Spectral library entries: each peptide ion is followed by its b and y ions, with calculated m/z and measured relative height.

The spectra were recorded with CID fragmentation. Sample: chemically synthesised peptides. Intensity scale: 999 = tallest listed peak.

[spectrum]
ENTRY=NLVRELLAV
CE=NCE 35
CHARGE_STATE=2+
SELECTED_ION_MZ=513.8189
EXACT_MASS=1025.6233
(189.123 168) y(2),
(228.134 78) b(2),
(242.156 1) b(4) 2+,
(302.207 86) y(3),
(327.203 70) b(3),
(350.721 1) y(6) 2+,
(363.219 6) b(6) 2+,
(400.255 8) y(7) 2+,
(415.292 13) y(4),
(419.761 169) b(7) 2+,
(455.279 999) b(8) 2+,
(456.797 20) y(8) 2+,
(483.304 26) b(4),
(544.334 13) y(5),
(612.346 14) b(5),
(700.435 119) y(6),
(725.430 215) b(6),
(799.504 256) y(7),
(838.515 505) b(7),
(909.552 185) b(8),
(912.588 2) y(8)

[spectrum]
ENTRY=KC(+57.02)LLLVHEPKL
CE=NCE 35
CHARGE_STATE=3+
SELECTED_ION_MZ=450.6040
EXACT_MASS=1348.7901
(132.102 41) y(1),
(145.070 1) b(2) 2+,
(179.128 2) y(3) 2+,
(258.154 5) b(4) 2+,
(260.197 38) y(2),
(289.133 20) b(2),
(312.179 337) y(5) 2+,
(314.696 9) b(5) 2+,
(357.250 388) y(3),
(361.713 92) y(6) 2+,
(364.230 8) b(6) 2+,
(402.217 33) b(3),
(418.255 59) y(7) 2+,
(432.760 192) b(7) 2+,
(474.797 54) y(8) 2+,
(486.292 84) y(4),
(497.281 524) b(8) 2+,
(515.301 91) b(4),
(531.340 65) y(9) 2+,
(545.807 135) b(9) 2+,
(609.855 627) b(10) 2+,
(611.355 999) y(10) 2+,
(623.351 270) y(5),
(628.385 232) b(5),
(722.420 66) y(6),
(727.453 195) b(6),
(835.504 40) y(7),
(864.512 20) b(7),
(948.588 29) y(8),
(993.555 94) b(8),
(1061.672 1) y(9),
(1090.608 13) b(9)

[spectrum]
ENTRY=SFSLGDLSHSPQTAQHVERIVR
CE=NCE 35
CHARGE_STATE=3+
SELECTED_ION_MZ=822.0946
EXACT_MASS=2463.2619
(235.108 2) b(2),
(272.190 44) y(4) 2+,
(274.187 11) y(2),
(322.140 37) b(3),
(386.245 17) y(6) 2+,
(387.271 19) y(3),
(435.224 16) b(4),
(454.775 24) y(7) 2+,
(472.727 10) b(9) 2+,
(492.245 24) b(5),
(516.243 12) b(10) 2+,
(543.373 46) y(4),
(554.323 19) y(9) 2+,
(564.770 9) b(11) 2+,
(604.847 48) y(10) 2+,
(607.272 61) b(6),
(628.799 32) b(12) 2+,
(668.876 32) y(11) 2+,
(672.415 113) y(5),
(679.323 38) b(13) 2+,
(717.402 340) y(12) 2+,
(720.356 49) b(7),
(760.918 522) y(13) 2+,
(771.484 82) y(6),
(778.871 156) b(15) 2+,
(807.388 119) b(8),
(829.448 158) y(14) 2+,
(847.400 17) b(16) 2+,
(872.964 735) y(15) 2+,
(896.934 55) b(17) 2+,
(908.542 34) y(7),
(929.506 506) y(16) 2+,
(944.447 93) b(9),
(961.456 84) b(18) 2+,
(987.019 290) y(17) 2+,
(1015.530 999) y(18) 2+,
(1031.479 123) b(10),
(1036.601 28) y(8),
(1039.506 101) b(19) 2+,
(1072.072 256) y(19) 2+,
(1096.048 67) b(20) 2+,
(1107.638 45) y(9),
(1115.588 443) y(20) 2+,
(1128.532 30) b(11),
(1145.582 113) b(21) 2+,
(1208.686 7) y(10),
(1256.591 23) b(12),
(1336.744 4) y(11),
(1357.638 9) b(13),
(1428.675 7) b(14),
(1433.797 4) y(12),
(1520.829 1) y(13),
(1556.734 2) b(15),
(1693.793 2) b(16)

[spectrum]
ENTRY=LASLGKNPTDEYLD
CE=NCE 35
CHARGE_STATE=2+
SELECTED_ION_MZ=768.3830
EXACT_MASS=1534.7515
(247.129 91) y(2),
(272.160 16) b(3),
(385.245 29) b(4),
(391.232 7) b(8) 2+,
(410.192 81) y(3),
(442.266 34) b(5),
(499.269 5) b(10) 2+,
(539.235 58) y(4),
(563.791 117) b(11) 2+,
(570.361 105) b(6),
(576.264 34) y(10) 2+,
(645.322 918) b(12) 2+,
(654.262 54) y(5),
(676.322 260) y(12) 2+,
(684.404 382) b(7),
(701.864 999) b(13) 2+,
(711.841 43) y(13) 2+,
(755.309 15) y(6),
(852.362 318) y(7),
(882.504 89) b(9),
(966.405 94) y(8),
(997.531 172) b(10),
(1094.500 46) y(9),
(1126.574 289) b(11),
(1151.521 215) y(10),
(1264.606 29) y(11),
(1289.637 300) b(12),
(1351.638 12) y(12),
(1402.721 4) b(13),
(1422.675 3) y(13)

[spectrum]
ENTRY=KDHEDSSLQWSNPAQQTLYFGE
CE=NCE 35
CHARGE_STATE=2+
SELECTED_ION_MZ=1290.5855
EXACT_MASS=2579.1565
(381.188 9) b(3),
(510.231 21) b(4),
(515.214 53) y(4),
(625.258 100) b(5),
(628.298 23) y(5),
(657.291 11) b(11) 2+,
(712.290 32) b(6),
(714.313 4) b(12) 2+,
(729.345 43) y(6),
(798.358 8) b(14) 2+,
(799.322 43) b(7),
(857.404 69) y(7),
(862.387 20) b(15) 2+,
(912.406 278) b(8),
(926.416 32) b(16) 2+,
(976.940 79) b(17) 2+,
(985.463 107) y(8),
(1033.482 416) b(18) 2+,
(1040.464 506) b(9),
(1056.500 35) y(9),
(1115.014 999) b(19) 2+,
(1153.552 542) y(10),
(1169.025 26) y(20) 2+,
(1188.548 794) b(20) 2+,
(1217.059 328) b(21) 2+,
(1226.538 627) y(21) 2+,
(1226.544 627) b(10),
(1267.595 136) y(11),
(1313.576 269) b(11),
(1354.627 71) y(12),
(1427.619 828) b(12),
(1524.671 42) b(13),
(1540.707 250) y(13),
(1595.708 187) b(14),
(1668.765 99) y(14),
(1723.767 255) b(15),
(1781.849 31) y(15),
(1851.826 167) b(16),
(1868.881 17) y(16),
(1952.873 74) b(17),
(1955.913 49) y(17)

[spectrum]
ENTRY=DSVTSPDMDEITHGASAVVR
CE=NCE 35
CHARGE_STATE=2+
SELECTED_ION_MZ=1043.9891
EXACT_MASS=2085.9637
(302.135 1) b(3),
(373.256 44) y(3),
(403.182 20) b(4),
(444.293 58) y(4),
(490.214 23) b(5),
(531.325 123) y(5),
(570.312 29) y(11) 2+,
(587.267 7) b(6),
(602.362 78) y(6),
(659.383 579) y(7),
(693.346 144) y(13) 2+,
(702.294 31) b(7),
(714.801 11) b(13) 2+,
(743.312 8) b(14) 2+,
(750.859 49) y(14) 2+,
(778.830 21) b(15) 2+,
(796.442 432) y(8),
(799.386 999) y(15) 2+,
(833.335 42) b(8),
(842.902 565) y(16) 2+,
(857.865 7) b(17) 2+,
(897.490 681) y(9),
(907.399 15) b(18) 2+,
(942.960 204) y(18) 2+,
(948.362 39) b(9),
(956.933 20) b(19) 2+,
(986.476 966) y(19) 2+,
(1010.574 223) y(10),
(1077.404 30) b(10),
(1139.617 330) y(11),
(1190.488 46) b(11),
(1254.644 205) y(12),
(1291.536 32) b(12),
(1385.684 225) y(13),
(1428.595 152) b(13),
(1485.616 46) b(14),
(1500.711 36) y(14),
(1556.653 74) b(15),
(1597.764 461) y(15),
(1643.685 26) b(16),
(1684.796 107) y(16),
(1714.722 27) b(17),
(1785.844 37) y(17),
(1813.791 34) b(18),
(1884.912 2) y(18),
(1912.859 64) b(19)

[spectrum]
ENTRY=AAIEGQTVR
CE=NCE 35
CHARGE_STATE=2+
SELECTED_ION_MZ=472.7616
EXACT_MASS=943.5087
(143.081 16) b(2),
(175.119 58) y(1),
(252.150 1) y(4) 2+,
(256.166 136) b(3),
(274.187 54) y(2),
(345.182 4) y(6) 2+,
(375.235 87) y(3),
(385.208 215) b(4),
(401.725 999) y(7) 2+,
(437.243 39) y(8) 2+,
(442.230 30) b(5),
(503.294 63) y(4),
(560.315 606) y(5),
(570.288 46) b(6),
(671.336 51) b(7),
(689.358 572) y(6),
(770.404 42) b(8),
(802.442 131) y(7),
(873.479 3) y(8)

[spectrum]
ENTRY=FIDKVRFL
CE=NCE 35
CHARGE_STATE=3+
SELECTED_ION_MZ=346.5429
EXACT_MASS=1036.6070
(132.102 9) y(1),
(218.139 1) y(3) 2+,
(252.644 4) b(4) 2+,
(261.160 72) b(2),
(267.674 18) y(4) 2+,
(279.170 13) y(2),
(302.179 4) b(5) 2+,
(331.721 184) y(5) 2+,
(376.187 14) b(3),
(380.229 68) b(6) 2+,
(389.235 999) y(6) 2+,
(435.271 49) y(3),
(445.777 835) y(7) 2+,
(453.763 30) b(7) 2+,
(504.282 6) b(4),
(534.340 55) y(4),
(603.350 1) b(5),
(662.435 8) y(5),
(759.451 1) b(6),
(777.462 2) y(6)

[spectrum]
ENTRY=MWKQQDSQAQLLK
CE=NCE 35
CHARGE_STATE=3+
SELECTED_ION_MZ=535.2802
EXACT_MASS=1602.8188
(187.144 15) y(3) 2+,
(251.173 2) y(4) 2+,
(260.197 15) y(2),
(286.692 5) y(5) 2+,
(287.644 3) b(4) 2+,
(318.127 106) b(2),
(350.721 12) y(6) 2+,
(351.673 7) b(5) 2+,
(373.281 20) y(3),
(394.237 18) y(7) 2+,
(409.187 73) b(6) 2+,
(446.222 8) b(3),
(451.751 8) y(8) 2+,
(452.703 28) b(7) 2+,
(501.340 40) y(4),
(515.780 20) y(9) 2+,
(516.732 52) b(8) 2+,
(552.251 11) b(9) 2+,
(572.377 129) y(5),
(574.281 20) b(4),
(579.809 16) y(10) 2+,
(616.280 16) b(10) 2+,
(643.857 479) y(11) 2+,
(672.822 45) b(11) 2+,
(700.435 84) y(6),
(702.339 12) b(5),
(729.364 110) b(12) 2+,
(736.896 999) y(12) 2+,
(787.467 89) y(7),
(817.366 17) b(6),
(902.494 28) y(8),
(904.398 10) b(7),
(1030.553 2) y(9),
(1032.457 4) b(8),
(1103.494 1) b(9),
(1158.611 11) y(10)

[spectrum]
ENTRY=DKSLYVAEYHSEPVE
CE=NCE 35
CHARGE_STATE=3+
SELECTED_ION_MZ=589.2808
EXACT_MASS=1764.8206
(166.084 1) b(3) 2+,
(244.129 1) b(2),
(247.129 4) y(2),
(304.158 1) b(5) 2+,
(331.161 1) b(3),
(344.182 78) y(3),
(353.692 2) b(6) 2+,
(389.211 4) b(7) 2+,
(430.693 1) y(7) 2+,
(444.245 2) b(4),
(453.732 6) b(8) 2+,
(473.224 1) y(4),
(495.214 4) y(8) 2+,
(535.264 4) b(9) 2+,
(560.256 4) y(5),
(580.267 16) y(10) 2+,
(603.793 8) b(10) 2+,
(607.309 3) b(5),
(647.309 4) b(11) 2+,
(661.799 2) y(11) 2+,
(706.377 6) b(6),
(711.830 410) b(12) 2+,
(718.341 2) y(12) 2+,
(760.357 58) b(13) 2+,
(761.857 21) y(13) 2+,
(777.414 3) b(7),
(809.891 999) b(14) 2+,
(860.378 4) y(7),
(906.457 2) b(8),
(989.421 3) y(8),
(1060.458 2) y(9),
(1069.520 1) b(9),
(1206.579 1) b(10),
(1293.611 1) b(11),
(1422.654 1) b(12)

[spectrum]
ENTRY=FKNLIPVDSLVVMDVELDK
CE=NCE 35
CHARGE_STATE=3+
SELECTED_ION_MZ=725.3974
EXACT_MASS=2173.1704
(252.152 13) b(4) 2+,
(252.637 13) y(4) 2+,
(262.140 45) y(2),
(276.171 44) b(2),
(302.171 5) y(5) 2+,
(357.221 50) b(6) 2+,
(375.224 57) y(3),
(390.214 35) b(3),
(425.205 79) y(7) 2+,
(464.269 31) b(8) 2+,
(474.739 88) y(8) 2+,
(503.298 149) b(4),
(504.266 166) y(4),
(507.785 140) b(9) 2+,
(524.273 126) y(9) 2+,
(564.327 148) b(10) 2+,
(580.815 80) y(10) 2+,
(603.335 223) y(5),
(616.382 617) b(5),
(624.331 91) y(11) 2+,
(663.395 231) b(12) 2+,
(681.845 332) y(12) 2+,
(718.362 390) y(6),
(731.379 29) y(13) 2+,
(779.905 999) y(14) 2+,
(786.429 200) b(14) 2+,
(812.503 142) b(7),
(835.963 240) b(15) 2+,
(836.447 276) y(15) 2+,
(849.402 633) y(7),
(892.989 257) y(16) 2+,
(900.484 439) b(16) 2+,
(927.530 128) b(8),
(948.471 727) y(8),
(957.026 400) b(17) 2+,
(1014.058 168) y(18) 2+,
(1014.540 627) b(18) 2+,
(1014.562 627) b(9),
(1047.539 373) y(9),
(1127.646 84) b(10),
(1160.623 23) y(10),
(1226.714 72) b(11),
(1247.655 17) y(11),
(1325.783 10) b(12),
(1362.682 16) y(12),
(1456.823 8) b(13),
(1558.803 9) y(14)

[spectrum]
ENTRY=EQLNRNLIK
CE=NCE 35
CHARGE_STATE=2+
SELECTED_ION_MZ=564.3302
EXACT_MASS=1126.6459
(244.166 6) y(4) 2+,
(258.108 60) b(2),
(260.197 155) y(2),
(322.216 7) y(5) 2+,
(371.193 23) b(3),
(373.281 38) y(3),
(378.193 30) b(6) 2+,
(379.238 19) y(6) 2+,
(434.735 218) b(7) 2+,
(435.780 130) y(7) 2+,
(485.235 14) b(4),
(487.324 67) y(4),
(491.277 150) b(8) 2+,
(499.809 546) y(8) 2+,
(641.337 69) b(5),
(643.425 59) y(5),
(755.379 130) b(6),
(757.468 165) y(6),
(868.464 641) b(7),
(870.552 234) y(7),
(981.548 999) b(8),
(998.611 24) y(8)